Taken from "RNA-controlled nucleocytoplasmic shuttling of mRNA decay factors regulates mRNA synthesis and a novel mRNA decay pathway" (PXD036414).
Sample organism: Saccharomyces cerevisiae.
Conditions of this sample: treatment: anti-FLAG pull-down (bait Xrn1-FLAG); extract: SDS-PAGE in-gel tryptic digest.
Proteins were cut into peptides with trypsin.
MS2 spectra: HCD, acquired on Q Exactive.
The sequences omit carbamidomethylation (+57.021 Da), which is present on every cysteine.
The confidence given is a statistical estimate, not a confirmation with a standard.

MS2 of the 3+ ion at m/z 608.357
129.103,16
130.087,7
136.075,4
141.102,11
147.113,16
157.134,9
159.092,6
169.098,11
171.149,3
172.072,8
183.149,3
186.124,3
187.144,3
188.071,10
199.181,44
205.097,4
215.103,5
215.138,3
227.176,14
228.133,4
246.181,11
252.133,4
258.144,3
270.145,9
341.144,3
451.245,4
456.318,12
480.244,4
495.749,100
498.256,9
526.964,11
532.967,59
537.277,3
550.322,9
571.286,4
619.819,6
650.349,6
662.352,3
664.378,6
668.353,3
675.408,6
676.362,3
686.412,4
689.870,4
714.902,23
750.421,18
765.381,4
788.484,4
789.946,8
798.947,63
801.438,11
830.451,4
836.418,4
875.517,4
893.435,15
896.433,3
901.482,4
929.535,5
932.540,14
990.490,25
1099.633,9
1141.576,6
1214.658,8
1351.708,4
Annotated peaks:
129.103 y1-H2O
130.087 y1-NH3
147.113 y1
199.181 a2
227.176 b2
246.181 y2
252.133 internal-PAT-H2O
270.145 internal-PAT
456.318 y4
498.256 internal-PATIN[Deamidated]
532.967 y15³⁺
550.322 y10²⁺
664.378 y12²⁺
686.412 y6
714.902 y13²⁺
750.421 y14²⁺
789.946 y15-H2O²⁺
798.947 y15²⁺
801.438 y7
929.535 y8
1099.633 y10
1214.658 y11
Top candidate: IIPATIN[Deamidated]GLKDTEPIVK
Certainty: 99%
Lower-ranked matches: none close
Modified residues: deamidation on N7
Chemical formula: C83H143N19O26
Calculated monoisotopic mass: 1822.0452 Da
Bonds covered: 12 of 16
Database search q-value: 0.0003
Protein match: Importin subunit beta-4 (KAP123, P40069)
Position in protein: 398-414
Species: Saccharomyces cerevisiae
Neutral mass: 1822.049 Da
Stretches of unproven order: G8-L9, T12-E13, P14-I15